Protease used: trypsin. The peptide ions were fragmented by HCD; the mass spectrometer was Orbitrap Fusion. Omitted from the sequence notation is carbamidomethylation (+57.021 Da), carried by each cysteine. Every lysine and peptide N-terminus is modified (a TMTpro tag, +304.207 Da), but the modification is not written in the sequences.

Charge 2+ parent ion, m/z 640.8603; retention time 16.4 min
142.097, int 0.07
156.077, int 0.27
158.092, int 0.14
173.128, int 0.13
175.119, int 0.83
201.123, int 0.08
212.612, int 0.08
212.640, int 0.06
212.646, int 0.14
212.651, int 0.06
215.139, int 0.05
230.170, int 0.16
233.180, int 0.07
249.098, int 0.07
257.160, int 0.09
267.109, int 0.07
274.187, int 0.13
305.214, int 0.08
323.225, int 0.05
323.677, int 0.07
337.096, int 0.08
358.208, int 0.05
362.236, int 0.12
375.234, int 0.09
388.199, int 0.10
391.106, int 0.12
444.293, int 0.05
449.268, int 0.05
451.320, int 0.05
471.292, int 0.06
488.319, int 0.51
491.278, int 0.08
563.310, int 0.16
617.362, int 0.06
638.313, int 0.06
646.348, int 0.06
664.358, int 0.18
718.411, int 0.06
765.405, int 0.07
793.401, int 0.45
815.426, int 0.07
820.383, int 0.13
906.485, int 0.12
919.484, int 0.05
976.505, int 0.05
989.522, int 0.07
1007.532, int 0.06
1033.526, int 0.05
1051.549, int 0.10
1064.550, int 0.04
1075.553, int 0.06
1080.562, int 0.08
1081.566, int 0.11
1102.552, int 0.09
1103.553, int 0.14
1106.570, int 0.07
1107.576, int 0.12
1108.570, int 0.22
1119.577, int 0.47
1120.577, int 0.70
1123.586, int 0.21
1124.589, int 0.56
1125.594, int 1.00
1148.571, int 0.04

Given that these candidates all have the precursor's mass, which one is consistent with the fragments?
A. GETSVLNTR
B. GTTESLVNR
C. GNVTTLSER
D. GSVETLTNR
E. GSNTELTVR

E fits best.

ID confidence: 0.99
Annotated peaks:
158.092 y1-NH3
175.119 y1
257.160 y2-NH3
274.187 y2
305.214 whole tag
358.208 y3-NH3
362.236 b1
375.234 y3
449.268 b2
471.292 y4-NH3
488.319 y4
563.310 b3
617.362 y5
646.348 b4-H2O
664.358 b4
718.411 y6
765.405 a5
793.401 b5
815.426 y7-NH3
906.485 b6
919.484 y8
989.522 b7-H2O
1007.532 b7